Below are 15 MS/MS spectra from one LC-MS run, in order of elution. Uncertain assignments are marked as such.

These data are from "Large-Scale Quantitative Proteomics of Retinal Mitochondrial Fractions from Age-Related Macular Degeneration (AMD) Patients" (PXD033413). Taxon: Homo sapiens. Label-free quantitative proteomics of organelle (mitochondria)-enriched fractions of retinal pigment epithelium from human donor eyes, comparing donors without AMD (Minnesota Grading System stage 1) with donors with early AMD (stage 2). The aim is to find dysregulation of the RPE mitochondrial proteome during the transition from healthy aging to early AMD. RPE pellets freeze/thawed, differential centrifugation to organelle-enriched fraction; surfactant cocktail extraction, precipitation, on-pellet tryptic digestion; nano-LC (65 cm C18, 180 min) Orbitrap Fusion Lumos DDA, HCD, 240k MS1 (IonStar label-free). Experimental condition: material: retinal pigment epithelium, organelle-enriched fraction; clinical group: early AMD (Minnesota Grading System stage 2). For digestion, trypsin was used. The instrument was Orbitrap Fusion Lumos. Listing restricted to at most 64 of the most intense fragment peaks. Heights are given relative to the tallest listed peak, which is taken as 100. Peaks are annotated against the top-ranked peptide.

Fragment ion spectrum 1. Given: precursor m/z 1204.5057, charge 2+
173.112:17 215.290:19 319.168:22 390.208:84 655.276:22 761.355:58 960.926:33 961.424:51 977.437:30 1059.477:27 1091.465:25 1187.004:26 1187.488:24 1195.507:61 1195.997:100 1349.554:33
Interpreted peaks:
- 1195.997: prec-NH3 2+
- 390.208: y4
- 1195.507: prec-H2O 2+
- 761.355: y8
- 961.424: y18 2+ 13C
- 1349.554: y13
- 960.926: y18 2+
- 977.437: y10
- 1059.477: b9
- 1091.465: y11
- 655.276: b6-H2O
- 319.168: y3
Best candidate: ENEDGKEKEEENTDANADAGSR (prob. 90%)
Calculated mass: 2407.0007 Da
Mass error: -1.6 ppm
Intensity explained: 86%
Residues whose order the peaks leave open: E1-D4, G5-E9, T13-D14, A15-D18, G20-R22

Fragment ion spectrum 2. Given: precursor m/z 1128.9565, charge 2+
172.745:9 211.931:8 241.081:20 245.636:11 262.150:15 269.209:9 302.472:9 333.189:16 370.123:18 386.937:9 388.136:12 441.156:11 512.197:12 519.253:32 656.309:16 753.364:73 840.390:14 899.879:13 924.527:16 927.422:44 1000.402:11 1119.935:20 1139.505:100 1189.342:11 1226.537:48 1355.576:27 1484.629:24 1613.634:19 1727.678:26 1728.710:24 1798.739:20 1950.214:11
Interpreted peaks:
- 1139.505: y11
- 753.364: y7
- 1226.537: y12
- 927.422: y9
- 519.253: y5
- 1355.576: y13
- 1727.678: y17
- 1484.629: y14
- 241.081: b2-H2O
- 1119.935: prec-H2O 2+
- 1798.739: y18
- 370.123: b3-H2O
- 656.309: y6
- 333.189: y3
- 262.150: y2
- 840.390: y8
- 899.879: y18 2+
- 512.197: b5-H2O
- 388.136: b3
- 441.156: b4-H2O
Best candidate: EEEAAGGEEESPDSSPHGEASR (prob. 99%)
Calculated mass: 2255.9051 Da
Mass error: -2.9 ppm
Intensity explained: 79%
Residues whose order the peaks leave open: G6-E8, P12-D13, G18-E19, S21-R22

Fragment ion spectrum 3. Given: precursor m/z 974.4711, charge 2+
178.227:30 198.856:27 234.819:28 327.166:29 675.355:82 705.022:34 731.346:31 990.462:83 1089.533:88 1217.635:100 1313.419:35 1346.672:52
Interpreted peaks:
- 1217.635: y10
- 1089.533: y9
- 990.462: y8
- 675.355: y5
- 1346.672: y11
- 327.166: b3-H2O
Best candidate: SKEEQEKVEADMIQQR (prob. 90%)
Calculated mass: 1946.9368 Da
Mass error: -4.7 ppm
Intensity explained: 70%
Residues whose order the peaks leave open: S1-Q5, E9-D11, M12-R16

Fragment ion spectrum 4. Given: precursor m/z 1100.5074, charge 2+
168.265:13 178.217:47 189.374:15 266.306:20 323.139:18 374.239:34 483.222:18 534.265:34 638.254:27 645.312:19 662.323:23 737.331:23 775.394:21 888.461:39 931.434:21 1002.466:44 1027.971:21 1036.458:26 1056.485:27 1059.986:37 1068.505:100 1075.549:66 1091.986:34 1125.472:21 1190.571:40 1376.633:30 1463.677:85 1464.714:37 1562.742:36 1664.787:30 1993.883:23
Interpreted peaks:
- 1068.505: prec-CH4SO 2+
- 1463.677: y12
- 1075.549: y9
- 1190.571: y10
- 1562.742: y13
- 374.239: y3
- 1091.986: prec-NH3 2+
- 534.265: y4
- 1376.633: y11
- 638.254: b5
- 1036.458: y17 2+
- 662.323: y5
- 737.331: b6
- 1125.472: b9
- 775.394: y6
- 645.312: y5-NH3
Best candidate: KC(+57.02)M(+15.99)TTVSWDGDKLQC(+57.02)VQK (prob. 90%)
Calculated mass: 2199.0122 Da
Mass error: -5.5 ppm
Intensity explained: 60%
Residues whose order the peaks leave open: C2-T5, G10-K12, V16-K18

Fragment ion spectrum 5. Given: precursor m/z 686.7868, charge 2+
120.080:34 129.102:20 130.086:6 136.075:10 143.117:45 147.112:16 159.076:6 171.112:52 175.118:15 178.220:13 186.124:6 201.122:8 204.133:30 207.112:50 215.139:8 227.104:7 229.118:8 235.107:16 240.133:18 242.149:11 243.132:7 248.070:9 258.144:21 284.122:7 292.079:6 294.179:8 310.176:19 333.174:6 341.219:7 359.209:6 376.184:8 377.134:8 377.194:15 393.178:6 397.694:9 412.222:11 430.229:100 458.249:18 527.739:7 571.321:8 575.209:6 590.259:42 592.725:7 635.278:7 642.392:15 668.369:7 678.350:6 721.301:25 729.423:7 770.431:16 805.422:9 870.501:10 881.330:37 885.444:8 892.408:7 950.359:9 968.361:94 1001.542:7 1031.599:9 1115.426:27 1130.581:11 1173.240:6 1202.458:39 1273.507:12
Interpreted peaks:
- 430.229: y4
- 968.361: y8
- 171.112: b2
- 207.112: internal SF-CO
- 143.117: a2
- 590.259: y5
- 1202.458: y10
- 881.330: y7
- 120.080: imm. F
- 204.133: y2
- 1115.426: y9
- 721.301: y6
- 258.144: b3
- 129.102: y1-H2O
- 240.133: b3-H2O
- 235.107: internal SF
- 147.112: y1
- 1273.507: y11
- 412.222: y4-H2O
- 950.359: y8-H2O
- 248.070: internal SC(+57.02)
- 592.725: y10-H2O 2+
- 227.104: internal PE
- 284.122: internal PEG
- 333.174: y3
- 186.124: y2-H2O
- 130.086: y1-NH3
- 393.178: internal ASFS
- 292.079: internal C(+57.02)M
- 159.076: internal AS
Best candidate: VASFSC(+57.02)MC(+57.02)PEGK (prob. 99%)
Calculated mass: 1371.5621 Da
Mass error: -2.2 ppm
Intensity explained: 70%
Residues whose order the peaks leave open: none

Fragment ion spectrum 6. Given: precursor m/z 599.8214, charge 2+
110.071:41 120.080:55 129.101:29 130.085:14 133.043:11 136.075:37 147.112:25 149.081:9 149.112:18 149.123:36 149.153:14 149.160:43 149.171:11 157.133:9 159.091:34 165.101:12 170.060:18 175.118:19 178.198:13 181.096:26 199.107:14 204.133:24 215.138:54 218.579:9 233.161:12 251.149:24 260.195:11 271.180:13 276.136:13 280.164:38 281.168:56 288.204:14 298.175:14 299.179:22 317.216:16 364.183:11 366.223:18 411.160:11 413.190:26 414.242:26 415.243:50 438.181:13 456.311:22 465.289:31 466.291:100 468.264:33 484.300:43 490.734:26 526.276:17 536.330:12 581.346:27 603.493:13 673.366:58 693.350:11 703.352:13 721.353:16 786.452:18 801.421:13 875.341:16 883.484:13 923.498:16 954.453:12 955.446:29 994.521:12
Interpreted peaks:
- 673.366: y6
- 120.080: imm. F
- 110.071: imm. H
- 129.101: y1-H2O
- 413.190: b3
- 147.112: y1
- 204.133: y2
- 786.452: y7
- 526.276: b4
- 317.216: y3
- 923.498: y8
- 130.085: y1-NH3
- 276.136: b2
- 133.043: imm. C(cam)
Best candidate: FQHLPC(+57.02)VLGK (prob. 99%)
Calculated mass: 1197.6328 Da
Mass error: -3.8 ppm
Intensity explained: 24%
Residues whose order the peaks leave open: F1-Q2, P5-V7

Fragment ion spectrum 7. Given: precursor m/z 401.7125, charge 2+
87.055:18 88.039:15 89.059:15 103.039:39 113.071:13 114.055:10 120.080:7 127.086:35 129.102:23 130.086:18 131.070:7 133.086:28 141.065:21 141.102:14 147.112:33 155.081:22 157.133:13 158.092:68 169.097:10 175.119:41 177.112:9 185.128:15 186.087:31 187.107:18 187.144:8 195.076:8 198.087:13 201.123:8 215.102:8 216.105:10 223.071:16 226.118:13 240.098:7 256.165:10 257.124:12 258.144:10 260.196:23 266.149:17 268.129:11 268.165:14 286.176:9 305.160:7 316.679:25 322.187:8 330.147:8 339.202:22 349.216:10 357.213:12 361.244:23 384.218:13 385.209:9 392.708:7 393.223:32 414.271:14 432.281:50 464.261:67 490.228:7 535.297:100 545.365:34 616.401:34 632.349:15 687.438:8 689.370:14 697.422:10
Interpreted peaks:
- 535.297: y5
- 158.092: y1-NH3
- 464.261: y4
- 175.119: y1
- 393.223: y3
- 316.679: y6 2+
- 632.349: y6
- 689.370: y7
- 226.118: internal GPA
- 268.129: b3
- 114.055: b1
- 322.187: y2
- 305.160: y2-NH3
- 392.708: prec-H2O 2+
- 120.080: imm. F
Best candidate: (+42.01)-AGPAAAFR (prob. 99%)
Calculated mass: 801.4133 Da
Mass error: -3.6 ppm
Intensity explained: 34%
Residues whose order the peaks leave open: none

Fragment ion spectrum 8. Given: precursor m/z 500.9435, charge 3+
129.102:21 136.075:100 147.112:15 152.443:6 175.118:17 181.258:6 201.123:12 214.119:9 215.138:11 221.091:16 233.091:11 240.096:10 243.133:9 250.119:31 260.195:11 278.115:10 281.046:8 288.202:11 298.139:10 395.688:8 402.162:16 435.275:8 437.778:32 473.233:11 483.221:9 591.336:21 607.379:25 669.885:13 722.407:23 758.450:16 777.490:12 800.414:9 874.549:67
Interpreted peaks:
- 136.075: imm. Y
- 874.549: y7
- 437.778: y7 2+
- 591.336: y10 2+
- 175.118: y1
- 221.091: b2
- 777.490: y6
- 215.138: internal TL
- 435.275: y3
Best candidate: YGVSGYPTLKIFR (prob. 99%)
Calculated mass: 1499.8136 Da
Mass error: -3.3 ppm
Intensity explained: 48%
Residues whose order the peaks leave open: Y1-G2, S4-Y6, T8-K10, I11-F12

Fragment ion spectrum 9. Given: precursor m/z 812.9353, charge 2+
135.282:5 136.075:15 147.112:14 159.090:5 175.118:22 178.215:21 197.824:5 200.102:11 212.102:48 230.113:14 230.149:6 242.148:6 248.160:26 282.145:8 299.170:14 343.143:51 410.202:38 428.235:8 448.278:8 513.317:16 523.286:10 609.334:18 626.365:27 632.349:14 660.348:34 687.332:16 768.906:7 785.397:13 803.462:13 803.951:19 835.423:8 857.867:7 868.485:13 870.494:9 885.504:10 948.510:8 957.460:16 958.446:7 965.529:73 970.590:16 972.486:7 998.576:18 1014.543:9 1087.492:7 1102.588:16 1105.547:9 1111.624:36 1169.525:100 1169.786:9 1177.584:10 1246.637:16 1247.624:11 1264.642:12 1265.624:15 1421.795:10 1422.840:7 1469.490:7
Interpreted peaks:
- 965.529: y9
- 410.202: b4
- 660.348: b6
- 248.160: y2
- 1102.588: y10
- 1246.637: b12-H2O
- 136.075: imm. Y
- 299.170: internal VAQ
- 632.349: a6
- 147.112: y1
- 868.485: y8
- 1264.642: b12
- 1247.624: b12-NH3
- 523.286: b5
- 1177.584: b11
- 1014.543: b10
- 870.494: b8
- 282.145: b3
- 948.510: y9-NH3
- 448.278: y4
- 230.149: y2-H2O
Best candidate: (-17.03)-QVAQLHPLSGYSITK (prob. 99%)
Calculated mass: 1623.8621 Da
Mass error: -3.7 ppm
Intensity explained: 37%
Residues whose order the peaks leave open: Q1-A3, S9-G10

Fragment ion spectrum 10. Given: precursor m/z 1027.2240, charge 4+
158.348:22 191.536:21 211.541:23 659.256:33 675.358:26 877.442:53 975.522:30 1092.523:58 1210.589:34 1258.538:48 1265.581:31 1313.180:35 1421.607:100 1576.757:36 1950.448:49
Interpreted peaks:
- 1092.523: y12
- 877.442: y9
- 1576.757: y17
- 1265.581: b21 2+
- 675.358: y7
Best candidate: (+42.01)-SQDTEVDM(+15.99)KEVELNELEPEKQPMNAASGAAMSLAGAEK (prob. 55%)

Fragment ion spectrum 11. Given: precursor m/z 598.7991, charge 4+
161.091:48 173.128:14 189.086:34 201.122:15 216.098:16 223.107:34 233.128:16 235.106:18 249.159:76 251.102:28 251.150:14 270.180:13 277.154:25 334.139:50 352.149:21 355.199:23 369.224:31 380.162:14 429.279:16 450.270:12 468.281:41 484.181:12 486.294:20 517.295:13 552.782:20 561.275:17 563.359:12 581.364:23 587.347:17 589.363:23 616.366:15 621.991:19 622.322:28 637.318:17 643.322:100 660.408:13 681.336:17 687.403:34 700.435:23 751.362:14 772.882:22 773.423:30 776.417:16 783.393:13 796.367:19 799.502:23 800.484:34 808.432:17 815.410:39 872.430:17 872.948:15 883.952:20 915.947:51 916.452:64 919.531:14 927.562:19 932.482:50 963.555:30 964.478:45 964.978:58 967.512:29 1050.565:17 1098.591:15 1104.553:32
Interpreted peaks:
- 643.322: y16 3+
- 916.452: y15 2+ 13C
- 964.978: y16 2+ 13C
- 915.947: y15 2+
- 334.139: b3-H2O
- 161.091: a2
- 964.478: y16 2+
- 189.086: b2
- 1104.553: y9
- 967.512: y8
- 589.363: y5
- 352.149: b3
- 552.782: y9 2+
- 883.952: y15-CH4SO 2+
- 872.430: y14 2+
- 751.362: y12 2+
- 660.408: y6
Best candidate: TSYLPSEIM(+15.99)LHHC(+57.02)FASLLTR (prob. 99%)
Calculated mass: 2391.1715 Da
Mass error: -1.8 ppm
Intensity explained: 38%
Residues whose order the peaks leave open: T1-S2, E7-I8, M9-H11, C13-F14, S16-R20
Likely co-fragmented peptide: FSYLAVIEGAK, charge 2, m/z 599.33; its peaks: b2 235.106, y5 517.295, y6 616.366, y7 687.403, y8 800.484

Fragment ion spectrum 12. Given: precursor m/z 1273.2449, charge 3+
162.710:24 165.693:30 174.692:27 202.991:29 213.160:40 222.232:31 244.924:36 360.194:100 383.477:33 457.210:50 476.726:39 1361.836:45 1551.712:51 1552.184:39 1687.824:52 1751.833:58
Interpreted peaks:
- 360.194: b3
- 1687.824: b14
- 457.210: y3
- 213.160: b2
Best candidate: VLM(+15.99)VEEPSMNLEWLYGC(+57.02)PPPYHTFEEPVYM(+15.99)K (prob. 50%)

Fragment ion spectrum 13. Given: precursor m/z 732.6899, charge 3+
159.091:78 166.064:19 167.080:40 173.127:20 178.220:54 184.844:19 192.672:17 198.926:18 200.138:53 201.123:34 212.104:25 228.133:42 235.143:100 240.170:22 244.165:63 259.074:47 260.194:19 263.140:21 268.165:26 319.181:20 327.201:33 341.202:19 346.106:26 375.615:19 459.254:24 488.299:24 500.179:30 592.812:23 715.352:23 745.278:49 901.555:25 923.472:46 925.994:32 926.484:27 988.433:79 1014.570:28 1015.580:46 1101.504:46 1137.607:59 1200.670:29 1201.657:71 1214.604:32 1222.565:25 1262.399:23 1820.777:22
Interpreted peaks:
- 988.433: y8
- 244.165: y2
- 259.074: b2
- 1101.504: y9
- 925.994: y16 2+
- 1214.604: y10
- 500.179: b5
- 268.165: internal PGI
- 346.106: b3
Best candidate: (-17.03)-QM(+15.99)SPGIIQQLLSC(+57.02)SC(+57.02)HLPK (prob. 90%)
Calculated mass: 2195.0537 Da
Mass error: -2.7 ppm
Intensity explained: 24%
Residues whose order the peaks leave open: Q1-M2, P4-G5, I6-Q9, S12-L17, P18-K19

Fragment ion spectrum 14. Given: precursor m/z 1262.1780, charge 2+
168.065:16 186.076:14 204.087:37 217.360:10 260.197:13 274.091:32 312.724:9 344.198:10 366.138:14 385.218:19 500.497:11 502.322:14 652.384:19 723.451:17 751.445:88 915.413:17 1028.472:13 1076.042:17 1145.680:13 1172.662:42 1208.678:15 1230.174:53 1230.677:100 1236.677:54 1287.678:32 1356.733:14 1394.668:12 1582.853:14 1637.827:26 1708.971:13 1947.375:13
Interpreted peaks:
- 1230.677: prec-CH4SO 2+ 13C
- 751.445: b7
- 1236.677: b11
- 1230.174: prec-CH4SO 2+
- 1287.678: y11
- 385.218: b3
- 652.384: b6
- 1076.042: b19 2+
- 723.451: a7
- 1208.678: a11
- 502.322: y4
- 1582.853: b15-CH4SO
- 260.197: y2
Best candidate: DRIPGIVPM(+15.99)QIPSPEVFEELIK (prob. 90%)
Calculated mass: 2522.3454 Da
Mass error: -1.6 ppm
Intensity explained: 59%
Residues whose order the peaks leave open: D1-I3, P4-I6, P8-I11, P12-E18, I21-K22

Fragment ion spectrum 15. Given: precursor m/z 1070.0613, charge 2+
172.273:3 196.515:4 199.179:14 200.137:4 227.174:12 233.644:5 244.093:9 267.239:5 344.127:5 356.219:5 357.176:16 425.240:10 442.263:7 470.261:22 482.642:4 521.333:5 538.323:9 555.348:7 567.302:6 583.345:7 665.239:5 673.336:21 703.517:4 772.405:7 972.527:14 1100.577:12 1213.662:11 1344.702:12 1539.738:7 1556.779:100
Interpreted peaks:
- 1556.779: y14
- 470.261: b4
- 673.336: y6
- 357.176: internal LEN
- 972.527: y9
- 199.179: a2
- 1344.702: y12
- 227.174: b2
- 1100.577: y10
- 1213.662: y11
- 244.093: internal EN
- 583.345: b5
- 442.263: a4
- 772.405: y7
- 555.348: a5
- 356.219: b3
- 344.127: internal PDM
Best candidate: LLENIPDMLQSLVGQQNAR (prob. 99%)
Calculated mass: 2138.1154 Da
Mass error: -3.4 ppm
Intensity explained: 80%
Residues whose order the peaks leave open: P6-D7, S11-L12, G14-R19